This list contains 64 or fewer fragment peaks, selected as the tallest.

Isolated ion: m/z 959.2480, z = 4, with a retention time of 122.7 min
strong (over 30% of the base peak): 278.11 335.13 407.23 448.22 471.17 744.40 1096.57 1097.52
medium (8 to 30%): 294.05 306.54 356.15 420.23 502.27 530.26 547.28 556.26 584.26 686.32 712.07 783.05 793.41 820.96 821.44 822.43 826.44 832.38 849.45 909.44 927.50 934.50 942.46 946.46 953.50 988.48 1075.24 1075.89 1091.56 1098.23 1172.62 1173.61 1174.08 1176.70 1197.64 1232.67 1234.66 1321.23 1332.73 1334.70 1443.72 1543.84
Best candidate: NYGLVPEEDITFIKEQIM(+15.99)GPPITPVKDSLWPYK [0.90]
Molecular formula: C179H273N39O52S; Error: -0.2 ppm; Explained intensity: 49%; Protein: Deoxynucleoside triphosphate triphosphohydrolase SAMHD1 (Samhd1, Q60710); Taxon: Mus musculus; Neutral mass: 3832.963 Da
Identified fragments: 335.13 is b3, 278.11 is b2, 448.22 is b4, 407.23 is y3, 1097.52 is b19++, 471.17 is int. PEED, 1096.57 is y28+++, 1232.67 is y10, 1543.84 is y13, 820.96 is y14++, 547.28 is b5, 849.45 is y15++, 793.41 is y6, 356.15 is int. PEE, 530.26 is b5-NH3

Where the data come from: Sample from Mus musculus. Peptides were generated by digestion with trypsin. Fragment spectra were generated by HCD and measured on Orbitrap Exploris 480.